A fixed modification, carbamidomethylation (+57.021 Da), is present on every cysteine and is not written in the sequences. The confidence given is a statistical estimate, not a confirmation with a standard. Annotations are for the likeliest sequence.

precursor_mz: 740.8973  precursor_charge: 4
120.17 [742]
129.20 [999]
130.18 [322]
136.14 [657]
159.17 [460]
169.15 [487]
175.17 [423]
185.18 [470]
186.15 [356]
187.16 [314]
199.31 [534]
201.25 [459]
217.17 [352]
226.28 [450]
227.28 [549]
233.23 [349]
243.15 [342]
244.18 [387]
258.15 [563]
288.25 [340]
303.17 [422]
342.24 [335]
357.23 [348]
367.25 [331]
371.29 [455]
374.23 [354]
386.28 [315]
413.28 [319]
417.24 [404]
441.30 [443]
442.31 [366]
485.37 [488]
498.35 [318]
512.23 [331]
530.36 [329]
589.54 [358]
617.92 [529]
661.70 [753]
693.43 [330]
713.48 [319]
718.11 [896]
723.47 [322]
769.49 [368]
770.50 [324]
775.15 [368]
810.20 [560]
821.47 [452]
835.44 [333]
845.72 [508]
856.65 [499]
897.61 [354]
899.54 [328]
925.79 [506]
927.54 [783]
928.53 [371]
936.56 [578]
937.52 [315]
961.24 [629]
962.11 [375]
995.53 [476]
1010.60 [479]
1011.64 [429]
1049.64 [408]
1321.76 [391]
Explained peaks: b10 (927.54), Imm-Y (136.14), y17++ (961.24), y7 (936.56), y14++ (810.20), y15++ (845.72), y16++ (925.79), b9 (856.65), y6 (821.47), b4 (441.30), y1 (175.17), y8 (1049.64), y3 (417.24), y11 (1321.76), b10 M+1 (928.53), b2 (243.15), b3 (342.24), y5 (693.43), y4 (530.36), y7 M+1 (937.52)
Possible identities:
* NKVVTEGAGALACAALLSGKLDQYIQNR, 99%
Theoretical neutral mass: 2959.5549 Da
Precursor mass error: +1.7 ppm
Share of listed intensity explained: 33%
Protein match: L-threonine dehydratase catabolic TdcB (tdcB, P0AGF8)
Protein's organism: Escherichia coli
Precursor neutral mass: 2959.560 Da
Order not shown by the fragments: N1-K2, T5-G9, A15-L17, S18-K20, Q26-N27

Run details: organism=Escherichia coli. Sample details: material: cell pellet; medium: Mueller-Hinton II broth; time: overnight culture. Protease: trypsin. Mass spectrometer: Orbitrap Fusion Lumos. Fragmentation method: HCD. Expect fragment mass errors of up to 0.5 m/z.